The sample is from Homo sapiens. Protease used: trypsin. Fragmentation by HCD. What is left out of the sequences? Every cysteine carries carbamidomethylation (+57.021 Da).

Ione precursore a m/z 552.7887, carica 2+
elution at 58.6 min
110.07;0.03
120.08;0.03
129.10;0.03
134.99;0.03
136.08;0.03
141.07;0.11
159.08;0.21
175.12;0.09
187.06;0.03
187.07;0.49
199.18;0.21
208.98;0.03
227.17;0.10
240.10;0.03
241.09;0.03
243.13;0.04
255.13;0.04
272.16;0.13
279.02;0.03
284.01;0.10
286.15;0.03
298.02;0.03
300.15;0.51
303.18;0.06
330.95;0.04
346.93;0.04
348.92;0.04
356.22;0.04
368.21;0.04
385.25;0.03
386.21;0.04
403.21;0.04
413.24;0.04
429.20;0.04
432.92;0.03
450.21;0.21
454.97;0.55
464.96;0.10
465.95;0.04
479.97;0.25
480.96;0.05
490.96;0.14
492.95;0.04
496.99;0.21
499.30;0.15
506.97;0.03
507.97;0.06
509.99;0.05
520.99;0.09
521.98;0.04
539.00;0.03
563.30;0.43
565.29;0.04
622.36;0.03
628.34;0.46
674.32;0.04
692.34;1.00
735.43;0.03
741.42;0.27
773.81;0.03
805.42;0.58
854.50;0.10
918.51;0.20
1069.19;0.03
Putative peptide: GELLELM[Oxidation]QR
Estimated confidence: very high
Mods: oxidation on M7
Molecular formula: C46H81N13O16S
Mass error: -1.5 ppm
Intensity explained: 67%
Cleavages seen: 7 of 8
Protein: ATP-dependent RNA helicase homolog DQX1 (DQX1, Q8TE96)
Peaks accounted for: y1 +R 175.12 | y2 +Q 303.18 | y3 +M[Oxidation] 450.21 | y4 +L 563.30 | y5 +E 692.34 | y6 +L 805.42 | y6 2+ 403.21 | y7 +L 918.51 | b2 +GE 187.07 | b3 +L 300.15 | b4 +L 413.24 | y2-NH3 286.15 | y3-CH4SO 386.21 | y4-CH4SO 499.30 | y5-CH4SO 628.34 | y6-CH4SO 741.42 | y7-CH4SO 854.50 | a2 159.08 | a3 272.16 | internal LL-CO 199.18 | internal LL 227.17 | internal EL 243.13 | internal ELL 356.22